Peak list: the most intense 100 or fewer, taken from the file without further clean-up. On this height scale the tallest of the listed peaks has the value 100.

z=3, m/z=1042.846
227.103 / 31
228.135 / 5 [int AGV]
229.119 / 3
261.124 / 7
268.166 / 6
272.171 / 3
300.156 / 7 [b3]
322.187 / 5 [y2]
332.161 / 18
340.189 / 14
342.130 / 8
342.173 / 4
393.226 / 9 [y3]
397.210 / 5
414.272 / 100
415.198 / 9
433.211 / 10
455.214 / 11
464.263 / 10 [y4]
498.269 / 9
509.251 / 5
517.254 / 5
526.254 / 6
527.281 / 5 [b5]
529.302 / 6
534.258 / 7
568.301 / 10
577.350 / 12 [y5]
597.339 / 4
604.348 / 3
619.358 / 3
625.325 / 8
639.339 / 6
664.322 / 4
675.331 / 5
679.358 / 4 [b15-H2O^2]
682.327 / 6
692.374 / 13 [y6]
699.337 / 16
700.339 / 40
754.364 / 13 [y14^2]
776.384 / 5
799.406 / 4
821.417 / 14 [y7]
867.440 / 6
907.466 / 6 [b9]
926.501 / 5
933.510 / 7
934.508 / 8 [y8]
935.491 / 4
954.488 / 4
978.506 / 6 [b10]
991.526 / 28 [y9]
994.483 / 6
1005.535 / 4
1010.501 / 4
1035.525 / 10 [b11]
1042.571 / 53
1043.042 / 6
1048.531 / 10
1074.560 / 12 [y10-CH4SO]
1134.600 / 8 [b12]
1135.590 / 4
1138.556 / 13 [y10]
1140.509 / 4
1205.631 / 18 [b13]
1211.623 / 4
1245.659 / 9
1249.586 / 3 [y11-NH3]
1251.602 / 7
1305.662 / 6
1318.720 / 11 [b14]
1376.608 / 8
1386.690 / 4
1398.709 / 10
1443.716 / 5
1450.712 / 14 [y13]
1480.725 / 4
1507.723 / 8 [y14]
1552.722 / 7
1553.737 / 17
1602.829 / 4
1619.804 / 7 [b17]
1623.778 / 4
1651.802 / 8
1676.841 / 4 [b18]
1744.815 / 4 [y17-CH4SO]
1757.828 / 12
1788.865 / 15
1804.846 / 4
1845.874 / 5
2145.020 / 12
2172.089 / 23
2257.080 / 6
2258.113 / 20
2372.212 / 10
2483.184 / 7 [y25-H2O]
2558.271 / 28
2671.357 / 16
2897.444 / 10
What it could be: {"ADLNLVGSHAGVAIGEDGPSQM[Oxidation]GLEDLAAFR": 0.99}
PTMs: oxidation on M22
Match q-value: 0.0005
Protein match: Transketolase 2 (tktB, A0ABY3YVY9)
Position in protein: 407-437
Protein's organism: Streptomyces rimosus
Precursor neutral mass: 3125.516 Da
Order taken from the database: A1-L3, N4-L5, V6-H9, G15-D17, P19-Q21, F30-R31

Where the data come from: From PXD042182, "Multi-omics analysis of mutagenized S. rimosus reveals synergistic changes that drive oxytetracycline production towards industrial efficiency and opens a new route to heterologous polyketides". The sample originates from Streptomyces rimosus subsp. rimosus. Sample conditions: material: cells. Protein cleavage by trypsin. MS instrument: Q Exactive HF. These are deconvoluted peaks, so an ion of higher charge, the precursor included, can appear at its 1+ m/z.